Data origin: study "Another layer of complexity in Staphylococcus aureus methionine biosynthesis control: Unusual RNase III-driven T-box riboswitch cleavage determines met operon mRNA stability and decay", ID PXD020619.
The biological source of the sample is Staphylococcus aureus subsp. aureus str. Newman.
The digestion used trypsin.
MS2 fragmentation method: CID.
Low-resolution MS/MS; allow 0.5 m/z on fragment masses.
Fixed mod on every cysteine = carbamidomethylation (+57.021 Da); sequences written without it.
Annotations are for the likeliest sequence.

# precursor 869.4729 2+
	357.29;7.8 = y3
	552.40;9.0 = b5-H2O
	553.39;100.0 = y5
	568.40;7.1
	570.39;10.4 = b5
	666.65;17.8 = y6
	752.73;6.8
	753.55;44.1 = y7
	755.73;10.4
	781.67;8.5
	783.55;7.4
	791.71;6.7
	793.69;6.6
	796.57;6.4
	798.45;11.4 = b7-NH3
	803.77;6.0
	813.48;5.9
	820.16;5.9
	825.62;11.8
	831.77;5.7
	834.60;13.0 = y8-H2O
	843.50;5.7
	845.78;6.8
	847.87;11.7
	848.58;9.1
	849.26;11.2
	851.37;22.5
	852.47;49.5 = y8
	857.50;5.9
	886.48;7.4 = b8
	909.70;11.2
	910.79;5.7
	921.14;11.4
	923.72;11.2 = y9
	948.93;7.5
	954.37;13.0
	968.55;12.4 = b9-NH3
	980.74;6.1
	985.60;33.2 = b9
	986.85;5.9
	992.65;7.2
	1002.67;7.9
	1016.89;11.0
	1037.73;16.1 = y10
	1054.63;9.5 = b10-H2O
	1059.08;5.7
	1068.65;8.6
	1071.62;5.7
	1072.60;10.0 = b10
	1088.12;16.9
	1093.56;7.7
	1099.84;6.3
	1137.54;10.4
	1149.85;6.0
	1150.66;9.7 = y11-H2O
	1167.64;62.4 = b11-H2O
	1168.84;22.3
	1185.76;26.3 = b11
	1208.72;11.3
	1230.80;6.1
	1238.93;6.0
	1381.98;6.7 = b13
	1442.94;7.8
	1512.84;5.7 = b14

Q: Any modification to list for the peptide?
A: Yes, the peptide is modified: a heavy SILAC label on K16.

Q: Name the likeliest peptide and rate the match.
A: IVEEVMNAVSIPVMAK(+8.01) (99%)